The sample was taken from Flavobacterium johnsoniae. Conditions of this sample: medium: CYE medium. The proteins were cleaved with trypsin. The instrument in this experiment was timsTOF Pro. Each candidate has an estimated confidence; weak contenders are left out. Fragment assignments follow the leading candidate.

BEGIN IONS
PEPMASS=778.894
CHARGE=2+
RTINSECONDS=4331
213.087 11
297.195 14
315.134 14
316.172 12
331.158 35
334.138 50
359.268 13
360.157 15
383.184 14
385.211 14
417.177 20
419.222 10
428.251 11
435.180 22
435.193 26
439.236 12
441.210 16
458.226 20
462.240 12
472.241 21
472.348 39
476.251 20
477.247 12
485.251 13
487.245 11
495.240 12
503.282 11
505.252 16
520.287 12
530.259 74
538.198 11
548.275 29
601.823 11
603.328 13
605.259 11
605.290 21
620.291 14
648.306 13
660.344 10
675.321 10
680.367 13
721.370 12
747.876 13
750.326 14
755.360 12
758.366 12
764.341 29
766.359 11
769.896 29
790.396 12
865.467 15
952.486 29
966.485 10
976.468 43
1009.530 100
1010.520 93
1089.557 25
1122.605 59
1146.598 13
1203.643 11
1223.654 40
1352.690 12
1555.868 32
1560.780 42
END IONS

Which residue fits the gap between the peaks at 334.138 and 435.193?
The spacing of 101.055 matches threonine (T), whose residue mass is 101.048.

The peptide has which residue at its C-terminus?
K, lysine.

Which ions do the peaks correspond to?
359.268 [y3], 472.348 [y4], 865.467 [y7], 952.486 [y8], 1009.530 [y9], 1122.605 [y10], 1223.654 [y11], 1352.690 [y12], 334.138 [b3], 435.193 [b4], 548.275 [b5], 605.290 [b6], 603.328 [y11-H2O++], 417.177 [b4-H2O], 530.259 [b5-H2O], 769.896 [parent-H2O++]

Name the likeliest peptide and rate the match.
GFETLGSDYDIIVK [99%]